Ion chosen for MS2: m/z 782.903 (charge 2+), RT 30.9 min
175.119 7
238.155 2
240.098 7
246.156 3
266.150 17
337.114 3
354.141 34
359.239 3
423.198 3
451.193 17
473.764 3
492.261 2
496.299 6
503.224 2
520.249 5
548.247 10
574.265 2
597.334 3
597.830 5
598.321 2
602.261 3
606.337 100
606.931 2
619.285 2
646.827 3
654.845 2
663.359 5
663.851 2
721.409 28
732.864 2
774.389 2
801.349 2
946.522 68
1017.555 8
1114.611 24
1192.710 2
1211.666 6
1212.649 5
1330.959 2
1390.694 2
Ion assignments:
175.119 → y1 +R
246.156 → y2 +A
359.239 → y3 +L
496.299 → y4 +H
721.409 → y6 +PQ
946.522 → y8 +PQ
473.764 → y8²⁺
1017.555 → y9 +A
1114.611 → y10 +P
1211.666 → y11 +P
606.337 → y11²⁺
663.359 → y12²⁺ +N
240.098 → b2 +[-17.0265]-QQ
354.141 → b3 +N
451.193 → b4 +P
548.247 → b5 +P
619.285 → b6 +A
1390.694 → b13
654.845 → y12-NH3²⁺
337.114 → b3-NH3
602.261 → b6-NH3
423.198 → a4
520.249 → a5
774.389 → p-NH3²⁺
266.150 → internal PPA
Top candidate: [-17.0265]-QQNPPAPQPQHLAR [0.99]
PTMs: cyclisation to pyroglutamate on the N-terminus
Molecular formula: C68H105N23O20
Calculated monoisotopic mass: 1563.7906 Da
Explained intensity: 91%
Bond coverage: 10 of 13
Protein's organism: Homo sapiens
Residues the ladder does not order: Q1-Q2, P7-Q8, P9-Q10

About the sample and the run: Sample origin: Homo sapiens. The fragmentation method was HCD.